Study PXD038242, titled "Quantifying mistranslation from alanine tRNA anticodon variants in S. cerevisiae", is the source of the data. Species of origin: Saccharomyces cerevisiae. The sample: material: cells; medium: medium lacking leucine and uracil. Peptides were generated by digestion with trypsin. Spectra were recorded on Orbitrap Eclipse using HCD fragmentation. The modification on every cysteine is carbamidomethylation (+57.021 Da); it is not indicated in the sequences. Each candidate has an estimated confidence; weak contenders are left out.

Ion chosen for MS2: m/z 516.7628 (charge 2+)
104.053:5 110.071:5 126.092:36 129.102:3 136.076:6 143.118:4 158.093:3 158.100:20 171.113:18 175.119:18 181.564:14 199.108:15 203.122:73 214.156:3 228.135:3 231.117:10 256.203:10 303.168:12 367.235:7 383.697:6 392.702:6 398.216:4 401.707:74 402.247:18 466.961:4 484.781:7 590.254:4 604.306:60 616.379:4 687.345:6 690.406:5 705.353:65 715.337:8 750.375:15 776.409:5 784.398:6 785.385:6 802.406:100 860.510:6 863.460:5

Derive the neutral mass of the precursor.
(m/z − 1.00728) × 2 = 1031.511 Da.

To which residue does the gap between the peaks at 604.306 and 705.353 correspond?
The two peaks differ by 101.047; this matches threonine (T), residue mass 101.048.

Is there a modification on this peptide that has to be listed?
Yes, it is modified: acetylation on K7.

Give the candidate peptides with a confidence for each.
  MVPTSDK(ac)GR 0.99

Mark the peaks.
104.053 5 M immonium
110.071 5 ?
126.092 36 K(ac)-17 immonium
129.102 3 ?
136.076 6 ?
143.118 4 K(ac) immonium
158.093 3 y1-17
158.100 20 ?
171.113 18 int(PT-28)
175.119 18 y1
181.564 14 ?
199.108 15 int(PT)
203.122 73 a2
214.156 3 ?
228.135 3 int(K(ac)G)
231.117 10 b2
256.203 10 ?
303.168 12 ?
367.235 7 ?
383.697 6 ?
392.702 6 y7-18^2
398.216 4 ?
401.707 74 y7^2
402.247 18 y3
466.961 4 ?
484.781 7 ?
590.254 4 ?
604.306 60 y5
616.379 4 ?
687.345 6 y6-18
690.406 5 ?
705.353 65 y6
715.337 8 ?
750.375 15 ?
776.409 5 ?
784.398 6 y7-18
785.385 6 y7-17
802.406 100 y7
860.510 6 ?
863.460 5 ?

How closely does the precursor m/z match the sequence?
The theoretical value, m/z 516.7608, yields a relative error of +3.9 ppm.

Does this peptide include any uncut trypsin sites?
Count: 0.